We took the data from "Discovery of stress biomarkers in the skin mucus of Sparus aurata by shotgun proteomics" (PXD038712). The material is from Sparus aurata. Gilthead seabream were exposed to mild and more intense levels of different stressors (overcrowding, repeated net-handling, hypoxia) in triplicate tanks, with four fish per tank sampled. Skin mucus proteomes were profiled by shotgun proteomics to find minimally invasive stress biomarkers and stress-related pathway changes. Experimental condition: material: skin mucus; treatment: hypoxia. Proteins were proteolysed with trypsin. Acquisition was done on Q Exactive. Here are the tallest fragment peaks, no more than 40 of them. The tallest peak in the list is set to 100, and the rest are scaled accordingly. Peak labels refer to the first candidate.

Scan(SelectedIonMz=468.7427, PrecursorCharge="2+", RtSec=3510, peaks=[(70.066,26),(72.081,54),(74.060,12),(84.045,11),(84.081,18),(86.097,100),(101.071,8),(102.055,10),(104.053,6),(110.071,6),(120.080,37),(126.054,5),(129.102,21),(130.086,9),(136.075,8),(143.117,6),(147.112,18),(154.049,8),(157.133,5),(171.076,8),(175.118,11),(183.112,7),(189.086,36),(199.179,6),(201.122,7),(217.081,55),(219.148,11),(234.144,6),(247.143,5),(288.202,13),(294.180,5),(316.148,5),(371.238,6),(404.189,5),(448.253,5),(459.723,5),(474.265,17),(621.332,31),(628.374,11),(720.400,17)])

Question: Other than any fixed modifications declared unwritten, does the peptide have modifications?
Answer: No, none.

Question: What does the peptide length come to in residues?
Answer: Its length is 8 residues.

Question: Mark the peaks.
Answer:
ion	m/z
Imm-V	72.081
Imm-E-H2O	84.045
Imm-L/I	86.097
Imm-E	102.055
Imm-F	120.080
y1	175.118
a2	189.086
b2	217.081
VF-CO internal	219.148
VF internal	247.143
y2	288.202
b3	316.148
y4	474.265
y5	621.332
y6	720.400

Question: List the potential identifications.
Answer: SEVFGELR
Certainty: 99%

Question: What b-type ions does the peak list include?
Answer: b2 and b3.

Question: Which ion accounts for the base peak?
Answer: m/z 86.097 is identified as Imm-L/I, representing the immonium ion of leucine or isoleucine.

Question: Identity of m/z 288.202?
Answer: m/z 288.202: y2, the last 2 residues (LR), charge 1+.

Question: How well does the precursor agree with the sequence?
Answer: The theoretical m/z is 468.7429, which gives an error of -0.4 ppm.